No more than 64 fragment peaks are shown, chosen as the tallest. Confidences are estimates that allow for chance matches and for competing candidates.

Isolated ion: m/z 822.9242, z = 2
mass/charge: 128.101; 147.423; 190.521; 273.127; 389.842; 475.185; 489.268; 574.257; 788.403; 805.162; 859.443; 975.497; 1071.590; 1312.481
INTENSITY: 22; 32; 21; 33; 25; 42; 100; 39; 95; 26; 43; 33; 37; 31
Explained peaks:
- y8, 788.40
- y9, 859.44
- y11, 1071.59
- b2, 273.13
- b4, 475.19
- b5, 574.26
Ranking:
* [+27.9949]-MLSDVLVAGGNSQVAR (prob. 40%)
Observed mass: 1643.834 Da

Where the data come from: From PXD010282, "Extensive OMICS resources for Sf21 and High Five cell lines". Species listed for the study: Spodoptera frugiperda and Trichoplusia ni. Conditions of this sample: strain: High Five; material: cells; extract: tryptic peptides, high pH reversed-phase prefractionated; method: MaxQuant Andromeda peak list, HCD FTMS. The protease used was trypsin. Fragments with a clear isotope pattern were recalculated as singly charged ions.